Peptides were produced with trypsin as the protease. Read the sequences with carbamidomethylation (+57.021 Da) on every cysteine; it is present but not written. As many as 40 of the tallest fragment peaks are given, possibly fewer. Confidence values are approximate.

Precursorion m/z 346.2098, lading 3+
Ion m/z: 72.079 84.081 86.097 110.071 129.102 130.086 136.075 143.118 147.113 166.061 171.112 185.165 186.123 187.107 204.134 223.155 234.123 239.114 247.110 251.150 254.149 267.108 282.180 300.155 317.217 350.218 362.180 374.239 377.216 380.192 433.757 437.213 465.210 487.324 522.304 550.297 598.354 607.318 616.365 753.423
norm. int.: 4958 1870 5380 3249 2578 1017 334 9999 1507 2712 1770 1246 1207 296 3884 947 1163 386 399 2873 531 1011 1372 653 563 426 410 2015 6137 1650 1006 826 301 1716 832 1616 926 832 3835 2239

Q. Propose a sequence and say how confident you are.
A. AVIHELGIGK (prob. 0.99)

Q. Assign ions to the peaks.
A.
a2: 143.118
y7 2+: 377.216
Imm-L/I: 86.097
Imm-V: 72.079
y2: 204.134
y6: 616.365
Imm-H: 110.071
internal-IH: 251.150
y1-H2O: 129.102
y7: 753.423
y4: 374.239
Imm-K-NH3: 84.081
b2: 171.112
y5: 487.324
internal-IHE: 380.192
b5: 550.297
y1: 147.113
y2-H2O: 186.123
y1-NH3: 130.086
internal-HE: 267.108
y8 2+: 433.757
internal-IH-CO: 223.155
y6-H2O: 598.354
a5: 522.304
internal-HELG: 437.213
internal-ELG: 300.155
y3: 317.217
internal-VIH: 350.218
internal-IHE-H2O: 362.180
internal-HE-CO: 239.114
y2-NH3: 187.107